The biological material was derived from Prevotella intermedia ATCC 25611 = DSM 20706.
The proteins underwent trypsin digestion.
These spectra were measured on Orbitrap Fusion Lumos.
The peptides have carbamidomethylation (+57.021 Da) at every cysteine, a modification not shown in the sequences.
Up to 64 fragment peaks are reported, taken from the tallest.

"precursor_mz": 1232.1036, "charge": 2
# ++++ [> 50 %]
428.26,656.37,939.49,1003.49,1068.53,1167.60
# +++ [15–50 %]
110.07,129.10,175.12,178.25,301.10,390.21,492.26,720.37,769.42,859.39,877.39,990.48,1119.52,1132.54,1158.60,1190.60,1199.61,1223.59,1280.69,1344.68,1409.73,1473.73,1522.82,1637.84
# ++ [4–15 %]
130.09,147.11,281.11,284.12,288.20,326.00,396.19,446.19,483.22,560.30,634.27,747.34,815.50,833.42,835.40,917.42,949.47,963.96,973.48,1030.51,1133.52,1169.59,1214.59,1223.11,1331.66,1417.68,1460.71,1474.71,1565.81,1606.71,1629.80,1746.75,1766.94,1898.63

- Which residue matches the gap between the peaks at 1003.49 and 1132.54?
  It works out to 129.05, which fits glutamate (E) (residue mass 129.04).

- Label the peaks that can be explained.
  175.12 (y1 +R), 288.20 (y2 +L), 492.26 (y4 +GM[Oxidation]), 720.37 (y6 +LD), 835.40 (y7 +D), 1003.49 (y9 +PA), 1132.54 (y10 +E), 1344.68 (y12 +IV), 1473.73 (y13 +E), 634.27 (b7), 877.39 (b9 +KD), 990.48 (b10 +L), 1119.52 (b11 +E), 1331.66 (b13 +IV), 1460.71 (b14 +E), 428.26 (y4-CH4SO), 656.37 (y6-CH4SO), 939.49 (y9-CH4SO), 1068.53 (y10-CH4SO), 1167.60 (y11-CH4SO), 1280.69 (y12-CH4SO), 1409.73 (y13-CH4SO), 1522.82 (y14-CH4SO), 1637.84 (y15-CH4SO), 859.39 (b9-H2O), 1214.59 (b12-H2O), 1223.11 (precursor-H2O^2), 1223.59 (precursor-NH3^2), 284.12 (int PAD), 446.19 (int SDKD)

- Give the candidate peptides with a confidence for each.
  TTGTASDKDLEIVEPADLDGM[Oxidation]LR
Assignment confidence: secure